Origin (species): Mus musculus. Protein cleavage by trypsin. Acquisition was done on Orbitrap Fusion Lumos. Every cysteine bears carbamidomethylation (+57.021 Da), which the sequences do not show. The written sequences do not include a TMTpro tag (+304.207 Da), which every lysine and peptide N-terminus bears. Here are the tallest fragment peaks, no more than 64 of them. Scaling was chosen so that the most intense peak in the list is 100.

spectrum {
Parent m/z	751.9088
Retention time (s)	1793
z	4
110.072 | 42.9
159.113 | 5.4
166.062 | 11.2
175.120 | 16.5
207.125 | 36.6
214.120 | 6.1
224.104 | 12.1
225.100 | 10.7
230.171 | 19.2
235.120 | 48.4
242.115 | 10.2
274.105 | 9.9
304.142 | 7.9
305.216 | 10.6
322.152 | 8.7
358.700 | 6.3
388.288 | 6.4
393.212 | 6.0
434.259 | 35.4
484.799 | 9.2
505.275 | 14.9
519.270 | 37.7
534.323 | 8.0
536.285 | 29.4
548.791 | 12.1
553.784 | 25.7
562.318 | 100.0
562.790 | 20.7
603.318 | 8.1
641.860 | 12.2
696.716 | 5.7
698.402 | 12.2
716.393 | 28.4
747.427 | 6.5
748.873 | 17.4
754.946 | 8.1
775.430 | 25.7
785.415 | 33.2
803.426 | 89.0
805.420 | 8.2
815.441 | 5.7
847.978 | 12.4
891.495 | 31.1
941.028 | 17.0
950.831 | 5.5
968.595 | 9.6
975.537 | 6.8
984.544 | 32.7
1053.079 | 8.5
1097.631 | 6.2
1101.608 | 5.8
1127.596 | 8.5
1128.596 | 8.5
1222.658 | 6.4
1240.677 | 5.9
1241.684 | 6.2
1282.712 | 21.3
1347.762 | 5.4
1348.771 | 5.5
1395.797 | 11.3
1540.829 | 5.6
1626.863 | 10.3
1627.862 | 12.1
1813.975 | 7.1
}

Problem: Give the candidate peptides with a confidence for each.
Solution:
1. EQPGSPHSVSGEILGQEKPTYR, very strong, 99%

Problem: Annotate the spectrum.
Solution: 110.072 -> immonium H, 175.120 -> y1, 207.125 -> int. PH-28, 224.104 -> int. PGS-18, 225.100 -> int. HS, 235.120 -> int. PH, 242.115 -> int. PGS, 274.105 -> int. SGE, 304.142 -> int. SPH-18, 305.216 -> whole tag, 322.152 -> int. SPH, 434.259 -> b1, 484.799 -> y5(2+), 519.270 -> b7(2+), 534.323 -> a2, 536.285 -> y4, 553.784 -> b8-18(2+), 562.318 -> b2, 562.790 -> b8(2+), 603.318 -> b9-18(2+), 641.860 -> y8(2+), 698.402 -> y9(2+), 716.393 -> b4, 748.873 -> b12(2+), 754.946 -> y10(2+), 775.430 -> a5, 785.415 -> b5-18, 803.426 -> b5, 805.420 -> b13(2+), 847.978 -> y12(2+), 891.495 -> y13(2+), 941.028 -> y14(2+), 968.595 -> y5, 975.537 -> y15-18(2+), 984.544 -> y15(2+), 1053.079 -> y16(2+), 1097.631 -> y6, 1101.608 -> y17(2+), 1282.712 -> y8, 1395.797 -> y9

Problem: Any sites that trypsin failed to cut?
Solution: No missed sites.

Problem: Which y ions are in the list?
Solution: y1, y4, y5, y6, y8, y9, y10, y12, y13, y14, y15, y16 and y17.

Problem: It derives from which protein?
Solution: Protein piccolo (Pclo, Q9QYX7), residues 2284 to 2305.